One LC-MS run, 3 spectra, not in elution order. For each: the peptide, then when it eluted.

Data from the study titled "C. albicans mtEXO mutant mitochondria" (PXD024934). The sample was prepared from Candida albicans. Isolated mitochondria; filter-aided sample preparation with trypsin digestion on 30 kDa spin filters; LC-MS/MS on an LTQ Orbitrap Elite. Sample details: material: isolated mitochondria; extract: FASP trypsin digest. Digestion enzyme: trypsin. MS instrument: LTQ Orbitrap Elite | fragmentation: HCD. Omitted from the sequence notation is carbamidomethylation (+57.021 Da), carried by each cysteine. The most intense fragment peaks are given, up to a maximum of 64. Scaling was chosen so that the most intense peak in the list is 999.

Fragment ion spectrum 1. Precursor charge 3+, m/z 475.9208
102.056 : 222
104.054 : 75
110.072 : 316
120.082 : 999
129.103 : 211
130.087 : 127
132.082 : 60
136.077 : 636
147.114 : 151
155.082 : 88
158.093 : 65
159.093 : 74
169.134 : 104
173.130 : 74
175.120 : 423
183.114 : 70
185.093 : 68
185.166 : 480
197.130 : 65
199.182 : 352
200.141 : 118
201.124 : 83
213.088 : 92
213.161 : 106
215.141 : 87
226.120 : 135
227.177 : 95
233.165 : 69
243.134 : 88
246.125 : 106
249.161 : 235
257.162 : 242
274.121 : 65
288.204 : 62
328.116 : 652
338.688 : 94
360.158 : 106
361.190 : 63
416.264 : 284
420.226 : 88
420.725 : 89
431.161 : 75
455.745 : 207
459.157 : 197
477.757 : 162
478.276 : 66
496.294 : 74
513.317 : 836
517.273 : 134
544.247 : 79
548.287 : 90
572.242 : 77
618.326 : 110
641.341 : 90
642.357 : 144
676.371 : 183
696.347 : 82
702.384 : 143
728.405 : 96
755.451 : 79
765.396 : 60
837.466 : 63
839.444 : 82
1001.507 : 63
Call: VIPDDMLEPGALR
Certainty: 0.99
Peak identities: 175.120 (y1+) | 288.204 (y2+) | 416.264 (y4+) | 513.317 (y5+) | 257.162 (y5++) | 642.357 (y6+) | 755.451 (y7+) | 1001.507 (y9+) | 213.161 (b2+) | 158.093 (y1-NH3+) | 496.294 (y5-NH3+) | 185.166 (a2+) | 226.120 (int PGA) | 328.116 (int PDD) | 360.158 (int DML) | 459.157 (int PDDM) | 572.242 (int PDDML) | 102.056 (imm E) | 104.054 (imm M)
RT (min): 98.8

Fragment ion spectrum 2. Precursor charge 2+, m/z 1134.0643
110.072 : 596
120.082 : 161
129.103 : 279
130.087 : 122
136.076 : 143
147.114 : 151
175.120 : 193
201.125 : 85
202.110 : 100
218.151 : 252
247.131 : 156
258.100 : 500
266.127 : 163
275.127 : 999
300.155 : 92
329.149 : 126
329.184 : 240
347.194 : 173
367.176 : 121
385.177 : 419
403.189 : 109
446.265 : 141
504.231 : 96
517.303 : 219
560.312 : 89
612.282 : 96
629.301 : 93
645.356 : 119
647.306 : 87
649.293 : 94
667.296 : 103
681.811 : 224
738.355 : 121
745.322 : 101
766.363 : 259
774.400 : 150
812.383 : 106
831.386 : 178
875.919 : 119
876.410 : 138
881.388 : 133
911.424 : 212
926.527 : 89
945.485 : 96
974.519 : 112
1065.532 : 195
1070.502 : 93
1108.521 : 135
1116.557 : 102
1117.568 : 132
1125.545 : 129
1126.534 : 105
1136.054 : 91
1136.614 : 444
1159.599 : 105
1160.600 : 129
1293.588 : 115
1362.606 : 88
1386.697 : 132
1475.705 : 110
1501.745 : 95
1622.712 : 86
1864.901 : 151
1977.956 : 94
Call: HHQTYVN(deam)NLNASIEQAVEAK
Certainty: 0.95
Peak identities: 147.114 (y1+) | 218.151 (y2+) | 347.194 (y3+) | 446.265 (y4+) | 517.303 (y5+) | 645.356 (y6+) | 774.400 (y7+) | 974.519 (y9+) | 1159.599 (y11+) | 1386.697 (y13+) | 1501.745 (y14+) | 1864.901 (y17+) | 1065.532 (y19++) | 275.127 (b2+) | 403.189 (b3+) | 504.231 (b4+) | 667.296 (b5+) | 766.363 (b6+) | 881.388 (b7+) | 1108.521 (b9+) | 1293.588 (b11+) | 647.306 (b11++) | 875.919 (b15++) | 911.424 (b16++) | 129.103 (y1-H2O+) | 130.087 (y1-NH3+) | 201.125 (y2-NH3+) | 329.184 (y3-H2O+) | 385.177 (b3-H2O+) | 649.293 (b5-H2O+) | 1362.606 (b12-H2O+) | 681.811 (b12-H2O++) | 1475.705 (b13-H2O+) | 738.355 (b13-H2O++) | 247.131 (a2+) | 1125.545 (precursor-NH3++) | 266.127 (int HQ) | 300.155 (int AVE) | 329.149 (int VN(deam)N) | 367.176 (int HQT) | 110.072 (imm H) | 136.076 (imm Y) | 1160.600 (y11+ 13C)
RT (min): 94.5

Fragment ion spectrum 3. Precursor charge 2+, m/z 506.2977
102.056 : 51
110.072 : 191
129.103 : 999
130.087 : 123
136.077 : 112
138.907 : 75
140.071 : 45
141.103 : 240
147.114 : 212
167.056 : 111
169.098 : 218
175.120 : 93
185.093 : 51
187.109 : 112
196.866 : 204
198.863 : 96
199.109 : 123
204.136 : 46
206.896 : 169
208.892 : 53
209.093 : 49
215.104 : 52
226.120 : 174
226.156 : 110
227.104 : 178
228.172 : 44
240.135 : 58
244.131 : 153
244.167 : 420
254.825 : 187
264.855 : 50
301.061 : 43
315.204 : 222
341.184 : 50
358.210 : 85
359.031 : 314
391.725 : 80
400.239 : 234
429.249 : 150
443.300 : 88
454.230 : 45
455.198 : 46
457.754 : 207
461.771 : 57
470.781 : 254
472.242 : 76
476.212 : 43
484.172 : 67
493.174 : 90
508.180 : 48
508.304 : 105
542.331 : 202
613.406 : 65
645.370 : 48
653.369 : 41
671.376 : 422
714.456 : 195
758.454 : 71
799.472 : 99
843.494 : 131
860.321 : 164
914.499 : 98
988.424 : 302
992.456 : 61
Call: APETAVKPAK
Certainty: 0.95
Peak identities: 147.114 (y1+) | 315.204 (y3+) | 443.300 (y4+) | 613.406 (y6+) | 714.456 (y7+) | 843.494 (y8+) | 470.781 (y9++) | 169.098 (b2+) | 129.103 (y1-H2O+) | 130.087 (y1-NH3+) | 461.771 (y9-H2O++) | 141.103 (a2+) | 102.056 (imm E)
RT (min): 20.9